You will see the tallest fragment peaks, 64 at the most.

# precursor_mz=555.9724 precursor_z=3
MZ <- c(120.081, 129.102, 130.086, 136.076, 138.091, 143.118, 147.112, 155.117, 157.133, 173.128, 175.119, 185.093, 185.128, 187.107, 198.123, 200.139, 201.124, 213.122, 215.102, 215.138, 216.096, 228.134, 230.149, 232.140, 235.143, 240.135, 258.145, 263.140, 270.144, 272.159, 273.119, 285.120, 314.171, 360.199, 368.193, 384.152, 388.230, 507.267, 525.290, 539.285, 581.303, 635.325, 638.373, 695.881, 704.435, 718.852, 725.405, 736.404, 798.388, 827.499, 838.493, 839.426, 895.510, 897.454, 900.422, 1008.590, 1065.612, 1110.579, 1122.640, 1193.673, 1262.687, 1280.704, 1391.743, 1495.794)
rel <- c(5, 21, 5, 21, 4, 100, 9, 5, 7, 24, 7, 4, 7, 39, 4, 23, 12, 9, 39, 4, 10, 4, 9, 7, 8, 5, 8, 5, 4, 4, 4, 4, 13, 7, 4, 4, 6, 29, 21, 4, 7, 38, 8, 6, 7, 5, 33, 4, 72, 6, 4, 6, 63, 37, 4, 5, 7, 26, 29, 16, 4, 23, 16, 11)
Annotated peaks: a1 at 143.118; y8 at 895.510; y6 at 725.405; y11 at 1122.640; LS-CO internal at 173.128; y13 at 1280.704; y4 at 525.290; y14-NH3 at 1391.743; y12 at 1193.673; LS internal at 201.124; y15 at 1495.794; SQ internal at 216.096; a2 at 230.149; y5 at 638.373; b2 at 258.145; y10 at 1065.612; y1 at 175.119; y3 at 388.230; y14-H2O++ at 695.881; y9 at 1008.590; b2-H2O at 240.135; GGI internal at 228.134; b3-H2O at 368.193; y7 at 838.493; SAGG internal at 273.119; y13-H2O at 1262.687
Peptide: (cam)-ISQSAGGIGLSIHNVR, probability 80%; else anything else, probability 20%

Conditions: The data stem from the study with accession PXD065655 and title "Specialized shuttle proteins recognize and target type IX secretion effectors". The sample comes from Flavobacterium johnsoniae. Conditions of this sample: strain: CJ1827 (streptomycin-resistant derivative of ATCC 17061); material: cell lysate; medium: Casitone Yeast Extract (CYE); extract: anti-GFP co-immunoprecipitation after DSSO cross-linking. Proteins were digested with trypsin. Instrument for these spectra: Q Exactive Plus. Fragment peaks have been charge-reduced to 1+ wherever their charge could be determined.